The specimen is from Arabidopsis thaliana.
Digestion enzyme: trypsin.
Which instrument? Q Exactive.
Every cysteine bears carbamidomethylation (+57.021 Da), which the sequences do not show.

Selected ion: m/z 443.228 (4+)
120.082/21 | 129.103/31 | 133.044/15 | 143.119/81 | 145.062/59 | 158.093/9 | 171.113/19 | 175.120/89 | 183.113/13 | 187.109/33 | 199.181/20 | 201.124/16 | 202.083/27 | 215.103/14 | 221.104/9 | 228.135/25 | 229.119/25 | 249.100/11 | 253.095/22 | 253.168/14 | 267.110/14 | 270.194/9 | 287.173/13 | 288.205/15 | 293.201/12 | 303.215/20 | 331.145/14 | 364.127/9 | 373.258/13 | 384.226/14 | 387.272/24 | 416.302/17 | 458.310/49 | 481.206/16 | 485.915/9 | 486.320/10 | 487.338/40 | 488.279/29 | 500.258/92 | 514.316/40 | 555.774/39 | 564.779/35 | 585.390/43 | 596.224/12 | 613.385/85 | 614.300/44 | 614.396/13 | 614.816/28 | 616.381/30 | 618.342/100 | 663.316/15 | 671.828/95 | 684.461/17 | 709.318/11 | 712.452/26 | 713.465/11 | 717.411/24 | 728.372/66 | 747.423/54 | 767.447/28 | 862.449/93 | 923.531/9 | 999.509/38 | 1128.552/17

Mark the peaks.
GL-CO internal = 143.12; b2 = 145.06; y1-NH3 = 158.09; GL internal = 171.11; y1 = 175.12; DV-CO internal = 187.11; LD-CO internal = 201.12; b3 = 202.08; DV internal = 215.10; GGL internal = 228.14; LD internal = 229.12; EH-H2O internal = 249.10; HD internal = 253.10; EH internal = 267.11; y2 = 303.22; y3 = 416.30; DVEH internal = 481.21; y12(3+) = 485.92; y4 = 487.34; y8(2+) = 500.26; y9-H2O(2+) = 555.77; y9(2+) = 564.78; y5 = 616.38; y11-NH3(2+) = 663.32; y11(2+) = 671.83; y12(2+) = 728.37; y6 = 747.42; y7 = 862.45; y8 = 999.51; y9 = 1128.55

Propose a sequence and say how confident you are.
SGGLLDVEHDMEALKR
Assignment confidence: 99%

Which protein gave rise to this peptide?
Threonine synthase 1, chloroplastic (TS1, Q9S7B5), residues 107 to 122.